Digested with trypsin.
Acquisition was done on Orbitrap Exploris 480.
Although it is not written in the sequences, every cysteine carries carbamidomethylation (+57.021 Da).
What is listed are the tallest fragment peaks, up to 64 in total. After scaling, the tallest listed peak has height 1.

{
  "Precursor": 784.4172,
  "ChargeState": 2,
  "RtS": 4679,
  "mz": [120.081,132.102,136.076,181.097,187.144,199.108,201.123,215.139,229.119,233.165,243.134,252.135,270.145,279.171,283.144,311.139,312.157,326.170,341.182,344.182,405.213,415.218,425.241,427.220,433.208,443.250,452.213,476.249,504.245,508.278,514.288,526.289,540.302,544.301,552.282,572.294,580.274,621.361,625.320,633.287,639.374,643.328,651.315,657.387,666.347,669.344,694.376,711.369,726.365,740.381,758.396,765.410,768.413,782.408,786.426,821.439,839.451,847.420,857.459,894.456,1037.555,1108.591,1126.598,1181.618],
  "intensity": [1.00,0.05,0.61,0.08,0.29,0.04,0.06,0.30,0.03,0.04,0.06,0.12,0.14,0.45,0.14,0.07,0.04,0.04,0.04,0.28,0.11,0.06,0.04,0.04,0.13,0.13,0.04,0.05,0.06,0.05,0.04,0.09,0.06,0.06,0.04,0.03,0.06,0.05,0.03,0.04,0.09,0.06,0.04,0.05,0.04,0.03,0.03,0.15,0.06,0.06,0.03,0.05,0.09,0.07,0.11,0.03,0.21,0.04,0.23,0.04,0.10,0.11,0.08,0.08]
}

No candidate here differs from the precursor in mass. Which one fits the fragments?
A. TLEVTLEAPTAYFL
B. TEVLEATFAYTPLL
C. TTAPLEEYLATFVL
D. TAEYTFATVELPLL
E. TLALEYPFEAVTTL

TLEVTLEAPTAYFL (A). b and y ions matched: 12 for A, 4 for B, 1 for C, 1 for D and 2 for E.

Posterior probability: 99%
Ions assigned: 120.081 is F immonium; 136.076 is Y immonium; 279.171 is y(2); 215.139 is b(2); 187.144 is a(2); 344.182 is b(3); 857.459 is b(8); 839.451 is b(8)-18; 711.369 is y(6); 283.144 is internal YF-28; 270.145 is internal APT; 433.208 is internal PTAY; 443.250 is b(4); 252.135 is internal APT-18; 786.426 is b(7); 1108.591 is b(11)-18; 1037.555 is b(10)-18; 768.413 is b(7)-18; 526.289 is b(5)-18; 639.374 is b(6)-18; 181.097 is internal PT-18; 1126.598 is b(11); 782.408 is y(7); 311.139 is internal YF; 580.274 is internal PTAYF; 544.301 is b(5); 243.134 is internal LE; 415.218 is internal TLEA; 201.123 is internal VT; 132.102 is y(1); 657.387 is b(6); 425.241 is b(4)-18; 199.108 is internal PT; 341.182 is internal APTA; 326.170 is b(3)-18; 229.119 is internal EV